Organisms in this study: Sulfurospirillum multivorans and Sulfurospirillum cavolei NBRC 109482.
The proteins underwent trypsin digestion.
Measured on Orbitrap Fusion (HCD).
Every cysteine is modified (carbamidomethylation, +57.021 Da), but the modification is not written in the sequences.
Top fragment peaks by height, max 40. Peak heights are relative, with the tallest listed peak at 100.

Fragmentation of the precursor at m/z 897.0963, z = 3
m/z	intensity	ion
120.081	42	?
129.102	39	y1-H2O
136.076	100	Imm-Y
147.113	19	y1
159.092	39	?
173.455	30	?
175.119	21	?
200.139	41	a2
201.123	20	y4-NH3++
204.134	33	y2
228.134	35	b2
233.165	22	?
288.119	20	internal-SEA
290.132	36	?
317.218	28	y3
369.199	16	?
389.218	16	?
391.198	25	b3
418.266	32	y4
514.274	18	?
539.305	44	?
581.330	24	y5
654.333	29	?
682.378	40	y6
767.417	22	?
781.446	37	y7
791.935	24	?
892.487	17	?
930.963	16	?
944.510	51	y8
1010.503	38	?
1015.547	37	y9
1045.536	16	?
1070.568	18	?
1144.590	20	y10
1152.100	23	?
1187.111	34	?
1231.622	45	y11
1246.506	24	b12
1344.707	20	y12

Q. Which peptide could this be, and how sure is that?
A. NLYGTDM(ox)YGSGAVLSEAYVTYTLGK
Probability: 0.99

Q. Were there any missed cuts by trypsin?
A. The peptide contains none.

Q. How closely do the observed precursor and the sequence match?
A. With a calculated m/z of 897.0949, the error comes to +1.5 ppm.

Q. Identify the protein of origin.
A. Outer membrane porin (SMUL_0926, A0AA86AMI0, Sulfurospirillum multivorans), residues 101 to 125.